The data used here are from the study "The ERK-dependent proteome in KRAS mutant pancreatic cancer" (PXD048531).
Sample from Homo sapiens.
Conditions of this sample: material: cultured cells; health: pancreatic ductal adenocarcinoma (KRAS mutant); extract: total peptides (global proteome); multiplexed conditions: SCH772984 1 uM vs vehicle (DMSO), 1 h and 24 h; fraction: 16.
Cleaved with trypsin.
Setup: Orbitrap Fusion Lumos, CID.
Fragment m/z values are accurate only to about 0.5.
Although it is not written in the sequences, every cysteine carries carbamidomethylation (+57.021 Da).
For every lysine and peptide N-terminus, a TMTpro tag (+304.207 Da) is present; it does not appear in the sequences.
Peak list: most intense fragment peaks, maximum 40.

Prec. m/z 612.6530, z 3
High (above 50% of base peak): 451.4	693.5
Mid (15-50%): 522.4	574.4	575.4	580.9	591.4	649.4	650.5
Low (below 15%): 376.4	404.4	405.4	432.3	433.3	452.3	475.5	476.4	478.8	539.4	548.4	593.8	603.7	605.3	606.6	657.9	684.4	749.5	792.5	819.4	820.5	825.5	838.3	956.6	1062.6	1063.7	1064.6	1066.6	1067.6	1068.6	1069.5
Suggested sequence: NSVGYMDDQAK - 99%
Modified residues: only the fixed ones; Chemical formula: C66[13C]14H128N16[15N]4O26S; Calculated monoisotopic mass: 1834.9380 Da; Mass error: -0.5 ppm; Matched intensity: 52%; Bond coverage: 6 of 10; Organism: Homo sapiens; Measured neutral mass: 1834.937 Da
Identified fragments:
ion	m/z
y1	451.4
y2	522.4
y3	650.5
b3	605.3
b5	825.5
b6	956.6
b6(2+)	478.8
b8(2+)	593.8
b9(2+)	657.9
b10(2+)	693.5
y1-H2O	433.3
b5-H2O(2+)	404.4
b10-H2O(2+)	684.4
y1 13C	452.3